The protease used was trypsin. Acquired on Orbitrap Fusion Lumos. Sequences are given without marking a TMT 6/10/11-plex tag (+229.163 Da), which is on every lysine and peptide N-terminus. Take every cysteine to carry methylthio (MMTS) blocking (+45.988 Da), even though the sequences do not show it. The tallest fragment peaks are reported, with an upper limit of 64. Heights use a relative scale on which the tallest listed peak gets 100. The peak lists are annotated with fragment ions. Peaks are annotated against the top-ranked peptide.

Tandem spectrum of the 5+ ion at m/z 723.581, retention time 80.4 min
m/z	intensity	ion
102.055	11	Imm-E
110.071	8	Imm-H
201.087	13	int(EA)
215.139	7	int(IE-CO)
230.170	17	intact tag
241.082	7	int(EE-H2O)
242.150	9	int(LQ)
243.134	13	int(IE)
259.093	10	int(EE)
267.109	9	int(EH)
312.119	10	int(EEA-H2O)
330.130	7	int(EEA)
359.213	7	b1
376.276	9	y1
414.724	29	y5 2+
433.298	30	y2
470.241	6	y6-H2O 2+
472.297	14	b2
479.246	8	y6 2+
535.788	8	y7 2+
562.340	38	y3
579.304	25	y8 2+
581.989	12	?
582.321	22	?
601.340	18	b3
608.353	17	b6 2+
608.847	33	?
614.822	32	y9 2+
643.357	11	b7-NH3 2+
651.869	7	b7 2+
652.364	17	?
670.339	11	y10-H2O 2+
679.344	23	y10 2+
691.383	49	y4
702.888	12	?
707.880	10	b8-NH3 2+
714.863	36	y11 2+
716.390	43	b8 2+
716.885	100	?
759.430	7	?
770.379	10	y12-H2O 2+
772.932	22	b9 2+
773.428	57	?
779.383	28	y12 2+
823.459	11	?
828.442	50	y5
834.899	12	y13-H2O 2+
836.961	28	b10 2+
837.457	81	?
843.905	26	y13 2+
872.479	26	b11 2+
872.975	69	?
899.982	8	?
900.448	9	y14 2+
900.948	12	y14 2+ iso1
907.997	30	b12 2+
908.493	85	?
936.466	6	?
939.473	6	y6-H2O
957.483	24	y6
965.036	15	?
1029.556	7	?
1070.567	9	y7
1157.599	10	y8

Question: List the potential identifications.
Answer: Q[Deamidated]IEQEKSELQAALEEAEASLEHEEGK, probability 99%

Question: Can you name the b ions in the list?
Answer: b1, b2, b3, b6, b7, b8, b9, b10, b11 and b12.

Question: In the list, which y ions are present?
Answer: y1, y2, y3, y4, y5, y6, y7, y8, y9, y10, y11, y12, y13 and y14.

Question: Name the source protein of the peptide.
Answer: Myosin-1 (Myh1, Q5SX40), residues 1539 to 1564.